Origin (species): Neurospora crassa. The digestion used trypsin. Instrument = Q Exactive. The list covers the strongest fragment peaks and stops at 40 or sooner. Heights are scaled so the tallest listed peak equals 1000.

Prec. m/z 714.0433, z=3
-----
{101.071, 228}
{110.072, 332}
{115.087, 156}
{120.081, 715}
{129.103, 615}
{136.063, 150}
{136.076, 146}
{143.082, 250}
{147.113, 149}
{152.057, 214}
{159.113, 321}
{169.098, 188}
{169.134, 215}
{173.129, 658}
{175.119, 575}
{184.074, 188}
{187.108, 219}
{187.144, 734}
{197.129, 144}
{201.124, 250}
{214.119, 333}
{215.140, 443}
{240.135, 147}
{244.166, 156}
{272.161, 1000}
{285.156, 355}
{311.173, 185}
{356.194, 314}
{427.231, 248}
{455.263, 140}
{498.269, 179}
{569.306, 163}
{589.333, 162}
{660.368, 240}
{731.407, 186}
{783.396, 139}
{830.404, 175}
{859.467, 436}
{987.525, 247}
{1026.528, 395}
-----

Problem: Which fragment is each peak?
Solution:
imm. Q 101.071
a2 115.087
b2 143.082
y1 175.119
b3 214.119
internal-ATV 272.161
b4 285.156
b5 356.194
b6 427.231
b7 498.269
b8 569.306
y5 589.333
y6 660.368
y7 731.407
y9 859.467
y10 987.525
y24-NH3²⁺ 1026.528

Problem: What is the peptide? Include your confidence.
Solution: AAAAAAAAQGAASAVQGAAATVVDR, 99%

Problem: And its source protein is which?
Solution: Multisynthetase complex auxiliary component p43 (NCU06307, Q7SAC3), residues 138 to 162.

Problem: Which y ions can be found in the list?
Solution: y1, y5, y6, y7, y9 and y10.

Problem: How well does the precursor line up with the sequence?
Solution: The error is +2.3 ppm, given a calculated m/z of 714.0417.